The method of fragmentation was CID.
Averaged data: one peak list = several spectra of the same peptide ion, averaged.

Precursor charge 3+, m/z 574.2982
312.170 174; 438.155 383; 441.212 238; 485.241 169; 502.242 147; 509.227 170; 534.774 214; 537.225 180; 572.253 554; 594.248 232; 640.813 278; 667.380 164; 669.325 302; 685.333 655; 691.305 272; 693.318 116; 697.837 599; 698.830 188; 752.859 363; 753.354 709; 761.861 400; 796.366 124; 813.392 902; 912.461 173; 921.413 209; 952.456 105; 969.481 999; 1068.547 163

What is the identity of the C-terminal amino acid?
Arginine (R)

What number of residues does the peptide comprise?
16 amino acid residues.

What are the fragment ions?
312.17 y2 +HR, 441.21 y3 +E, 572.25 y4 +M, 685.33 y5 +L, 813.39 y6 +Q, 912.46 y7 +V, 969.48 y8 +G, 485.24 y8^2, 1068.55 y9 +V, 534.77 y9^2, 640.81 y11^2 +PD, 669.33 y12^2 +G, 697.84 y13^2 +G, 761.86 y14^2 +Q, 796.37 y6-NH3, 952.46 y8-NH3, 752.86 y14-H2O^2, 753.35 y14-NH3^2

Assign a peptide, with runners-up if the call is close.
VVQGGPDVGVQLMEHR (confidence 99%)

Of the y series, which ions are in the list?
y2, y3, y4, y5, y6, y7, y8, y9, y11, y12, y13 and y14.

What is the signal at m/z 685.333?
m/z 685.333 represents y5, namely the last 5 residues (LMEHR), charge 1+.